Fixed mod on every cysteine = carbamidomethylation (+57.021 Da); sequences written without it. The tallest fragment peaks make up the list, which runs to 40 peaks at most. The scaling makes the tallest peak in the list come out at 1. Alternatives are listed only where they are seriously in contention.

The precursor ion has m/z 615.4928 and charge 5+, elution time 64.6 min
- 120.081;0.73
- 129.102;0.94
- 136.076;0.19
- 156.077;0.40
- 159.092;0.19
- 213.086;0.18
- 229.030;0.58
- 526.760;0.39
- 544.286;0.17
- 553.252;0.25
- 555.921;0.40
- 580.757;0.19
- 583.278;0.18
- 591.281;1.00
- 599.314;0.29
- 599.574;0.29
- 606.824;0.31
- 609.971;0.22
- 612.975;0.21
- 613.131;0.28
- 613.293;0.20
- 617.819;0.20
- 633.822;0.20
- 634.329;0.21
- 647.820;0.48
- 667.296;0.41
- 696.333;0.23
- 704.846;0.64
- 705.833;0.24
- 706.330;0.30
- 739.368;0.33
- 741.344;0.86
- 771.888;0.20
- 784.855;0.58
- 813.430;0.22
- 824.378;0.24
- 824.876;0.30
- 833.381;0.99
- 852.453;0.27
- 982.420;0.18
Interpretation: KAFTGREFDELNPSAQRDACLNARCF
Estimated confidence: fairly confident
Lower-ranked matches: none in contention
Elemental formula: C130H201N41O42S2
Precursor mass error: -0.6 ppm
Share of listed intensity explained: 51%
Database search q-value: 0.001
Source protein: Sarcoplasmic/endoplasmic reticulum calcium ATPase 2 (ATP2A2, P16615)
Protein positions: 650-675
Taxon: Homo sapiens
Cleavage: one end was not made by the enzyme
Stretches of unproven order: K1-D9, A15-L21, A23-F26
Peak annotations:
- 120.081;0.73 [imm. F]
- 129.102;0.94 [?]
- 136.076;0.19 [?]
- 156.077;0.40 [?]
- 159.092;0.19 [?]
- 213.086;0.18 [?]
- 229.030;0.58 [?]
- 526.760;0.39 [b9(2+)]
- 544.286;0.17 [?]
- 553.252;0.25 [y4]
- 555.921;0.40 [y14(3+)]
- 580.757;0.19 [?]
- 583.278;0.18 [?]
- 591.281;1.00 [b10(2+)]
- 599.314;0.29 [?]
- 599.574;0.29 [?]
- 606.824;0.31 [?]
- 609.971;0.22 [?]
- 612.975;0.21 [?]
- 613.131;0.28 [?]
- 613.293;0.20 [?]
- 617.819;0.20 [?]
- 633.822;0.20 [?]
- 634.329;0.21 [?]
- 647.820;0.48 [b11(2+)]
- 667.296;0.41 [y5]
- 696.333;0.23 [b12-NH3(2+)]
- 704.846;0.64 [b12(2+)]
- 705.833;0.24 [?]
- 706.330;0.30 [?]
- 739.368;0.33 [?]
- 741.344;0.86 [y12(2+)]
- 771.888;0.20 [?]
- 784.855;0.58 [y13(2+)]
- 813.430;0.22 [?]
- 824.378;0.24 [y14-H2O(2+)]
- 824.876;0.30 [y14-H2O(2+) M+1]
- 833.381;0.99 [y14(2+)]
- 852.453;0.27 [?]
- 982.420;0.18 [?]

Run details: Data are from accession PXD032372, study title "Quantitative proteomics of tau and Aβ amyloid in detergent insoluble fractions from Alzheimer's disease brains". Species: Homo sapiens. The sample was digested using Lys-N. Fragmentation: HCD; instrument: Orbitrap Eclipse.